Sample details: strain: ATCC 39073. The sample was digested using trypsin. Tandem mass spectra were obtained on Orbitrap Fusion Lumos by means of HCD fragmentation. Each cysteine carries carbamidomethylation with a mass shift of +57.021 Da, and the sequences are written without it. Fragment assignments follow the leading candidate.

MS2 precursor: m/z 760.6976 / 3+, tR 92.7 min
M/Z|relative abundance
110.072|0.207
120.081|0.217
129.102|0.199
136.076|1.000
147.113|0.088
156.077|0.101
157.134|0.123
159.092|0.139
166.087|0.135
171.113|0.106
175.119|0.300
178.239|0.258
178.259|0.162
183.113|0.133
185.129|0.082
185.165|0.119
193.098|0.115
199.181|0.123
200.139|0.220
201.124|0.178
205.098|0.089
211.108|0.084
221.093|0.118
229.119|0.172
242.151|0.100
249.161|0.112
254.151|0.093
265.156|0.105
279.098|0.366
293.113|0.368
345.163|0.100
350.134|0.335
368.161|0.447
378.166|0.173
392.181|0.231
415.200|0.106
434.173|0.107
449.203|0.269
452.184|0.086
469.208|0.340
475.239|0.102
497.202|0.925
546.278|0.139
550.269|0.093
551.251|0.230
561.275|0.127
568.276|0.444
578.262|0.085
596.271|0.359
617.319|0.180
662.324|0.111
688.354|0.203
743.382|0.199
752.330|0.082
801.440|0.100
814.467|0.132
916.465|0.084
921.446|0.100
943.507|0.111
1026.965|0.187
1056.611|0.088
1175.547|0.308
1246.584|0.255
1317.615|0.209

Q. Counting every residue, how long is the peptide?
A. Residue count: 21.

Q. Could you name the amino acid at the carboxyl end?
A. R = arginine.

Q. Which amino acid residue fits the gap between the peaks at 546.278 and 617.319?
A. Measured gap 71.041 versus residue mass 71.037: a match to alanine (A).

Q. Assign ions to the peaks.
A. 110.072 = imm(H) | 136.076 = imm(Y) | 175.119 = y1 | 279.098 = b2 | 345.163 = internal ACL | 378.166 = b3 | 475.239 = y3 | 546.278 = y4 | 551.251 = y10-NH3++ | 617.319 = y5 | 688.354 = y6 | 801.440 = y7 | 916.465 = y8 | 1175.547 = y11 | 1246.584 = y12 | 1317.615 = y13

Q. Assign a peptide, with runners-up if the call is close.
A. YDVIQACLAAGSDDLAAAYHR (confidence 99%)

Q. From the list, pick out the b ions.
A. b2 and b3.

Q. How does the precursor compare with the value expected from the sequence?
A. The calculated m/z is 760.6953, so the error is +3.0 ppm.

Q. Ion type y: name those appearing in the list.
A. y1, y3, y4, y5, y6, y7, y8, y11, y12 and y13.

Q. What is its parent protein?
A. Glycine--tRNA ligase beta subunit (glyS, Q2RKV5), residues 549 to 569 (not unique: other genes encoding it, 1).